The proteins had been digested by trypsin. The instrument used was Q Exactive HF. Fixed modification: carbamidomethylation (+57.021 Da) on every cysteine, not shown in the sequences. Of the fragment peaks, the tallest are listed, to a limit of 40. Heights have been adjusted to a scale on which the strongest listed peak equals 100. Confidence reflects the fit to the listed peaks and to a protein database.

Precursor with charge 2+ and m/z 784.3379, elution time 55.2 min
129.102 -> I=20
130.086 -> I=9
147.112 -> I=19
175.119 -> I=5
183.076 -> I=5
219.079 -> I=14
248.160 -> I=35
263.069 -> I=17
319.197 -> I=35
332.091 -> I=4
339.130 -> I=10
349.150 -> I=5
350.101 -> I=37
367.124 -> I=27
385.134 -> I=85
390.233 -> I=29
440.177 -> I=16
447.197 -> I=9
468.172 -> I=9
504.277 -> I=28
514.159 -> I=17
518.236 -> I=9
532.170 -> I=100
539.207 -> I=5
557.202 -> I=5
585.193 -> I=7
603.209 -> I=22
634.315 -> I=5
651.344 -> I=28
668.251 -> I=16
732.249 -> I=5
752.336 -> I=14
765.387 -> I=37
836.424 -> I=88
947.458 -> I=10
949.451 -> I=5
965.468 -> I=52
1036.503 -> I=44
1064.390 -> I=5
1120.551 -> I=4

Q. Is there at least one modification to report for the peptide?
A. Yes, the peptide is modified: cyclisation to pyroglutamate on the N-terminus and oxidation on M5.

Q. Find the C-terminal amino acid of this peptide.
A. Lysine (K)

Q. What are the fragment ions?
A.
  147.112 y1
  248.160 y2
  319.197 y3
  390.233 y4
  504.277 y5
  651.344 y6
  765.387 y7
  836.424 y8
  965.468 y9
  1036.503 y10
  183.076 b2
  385.134 b4
  532.170 b5
  603.209 b6
  732.249 b7
  1064.390 b10
  129.102 y1-H2O
  130.086 y1-NH3
  634.315 y6-NH3
  947.458 y9-H2O
  367.124 b4-H2O
  468.172 b5-CH4SO
  514.159 b5-H2O
  539.207 b6-CH4SO
  585.193 b6-H2O
  668.251 b7-CH4SO
  752.336 prec-CH4SO++
  219.079 internal M(ox)A
  263.069 internal DM(ox)
  332.091 internal SDM(ox)-H2O
  350.101 internal SDM(ox)
  447.197 internal ANFN

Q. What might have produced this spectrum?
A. (pyro)-QASDM(ox)AEANFNAATK
Chance of being right: 0.99

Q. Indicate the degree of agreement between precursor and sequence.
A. Compared with the calculated m/z (784.3383), the error amounts to -0.5 ppm.

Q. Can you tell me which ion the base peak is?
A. The annotation at m/z 532.170 is b5, which stands for the first 5 residues (QASDM), charge 1+.

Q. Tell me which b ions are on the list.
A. b2, b4, b5, b6, b7 and b10.